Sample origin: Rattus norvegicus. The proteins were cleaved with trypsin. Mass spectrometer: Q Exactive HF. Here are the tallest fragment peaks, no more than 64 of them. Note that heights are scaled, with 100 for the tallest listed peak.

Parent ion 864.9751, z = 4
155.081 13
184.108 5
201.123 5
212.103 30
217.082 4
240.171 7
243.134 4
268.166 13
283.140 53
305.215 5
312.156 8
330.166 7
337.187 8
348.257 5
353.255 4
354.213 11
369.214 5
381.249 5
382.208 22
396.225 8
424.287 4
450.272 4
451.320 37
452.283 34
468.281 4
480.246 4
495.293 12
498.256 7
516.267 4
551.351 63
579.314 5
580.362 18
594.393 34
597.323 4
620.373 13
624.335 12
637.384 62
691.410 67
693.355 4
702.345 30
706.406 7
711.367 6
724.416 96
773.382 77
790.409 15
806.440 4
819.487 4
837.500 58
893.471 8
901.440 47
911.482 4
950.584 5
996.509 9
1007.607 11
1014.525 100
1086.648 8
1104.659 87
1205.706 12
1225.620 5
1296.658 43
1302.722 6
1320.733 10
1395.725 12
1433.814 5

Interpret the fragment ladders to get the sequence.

Precursor neutral mass is 3455.871 Da (m/z 864.9751, charge state 4+).

y series, reading in from the C-terminus, initial value water plus a proton (19.018):
y1 451.320: +432.302 = K(+304.21)
y2 580.362: +129.042 = E
y3 637.384: +57.022 = G
y4 724.416: +87.032 = S
y5 837.500: +113.084 = L/I
y6 950.584: +113.084 = L/I
y7 1007.607: +57.023 = G
y8 1104.659: +97.052 = P
y9 1205.706: +101.047 = T
y10 1320.733: +115.027 = D
y11 1433.814: +113.081 = L/I
MH+ minus the last y ion: 2023.06 = an unresolved gap

Reading from the N-terminal end, the b series starts at a proton (1.007):
b1 452.283: +451.276 = F with the terminal +304.21
b2 551.351: +99.068 = V
b3 702.345: +150.994 = C(+47.98)
b4 773.382: +71.037 = A
b5 901.440: +128.058 = Q
b6 1014.525: +113.085 = L/I
b8 1225.620: +211.095 = a gap, perhaps N + P
b9 1296.658: +71.038 = A
b10 1395.725: +99.067 = V

Joining the ladders at b 1395.725 and y 1433.814: 628.35 = an unresolved gap

Partial sequence: (tmtpro)-FVC(triox)AQL[211.095 Da]AV[628.35 Da]LDTPGLLSGEK(tmtpro). L is written for L/I.

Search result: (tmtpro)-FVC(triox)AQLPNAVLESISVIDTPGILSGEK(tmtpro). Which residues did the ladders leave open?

211.095 = PN (calculated 211.096)
628.35 = LESISV (calculated 628.343)
Total: 3455.872 Da calculated, 3455.871 Da from the precursor.

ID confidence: good
Annotated peaks: internal PG 155.081; internal PN-CO 184.108; internal SI 201.123; internal PN 212.103; internal ES 217.082; internal LE 243.134; internal PGI 268.166; internal PNA 283.140; cleaved tag 305.215; internal LES-H2O 312.156; internal LES 330.166; internal TPGI 369.214; internal PGIL 381.249; internal PNAV 382.208; internal LPNA 396.225; a1 424.287; y1 451.320; b1 452.283; internal PGILS 468.281; internal PNAVL 495.293; b2 551.351; y2 580.362; internal PNAVLE 624.335; y3 637.384; b3 702.345; y4-H2O 706.406; y4 724.416; b4 773.382; y5-H2O 819.487; y5 837.500; b5 901.440; y6 950.584; b6-H2O 996.509; y7 1007.607; b6 1014.525; y8-H2O 1086.648; y8 1104.659; y9 1205.706; b8 1225.620; b9 1296.658; y10-H2O 1302.722; y10 1320.733; b10 1395.725; y11 1433.814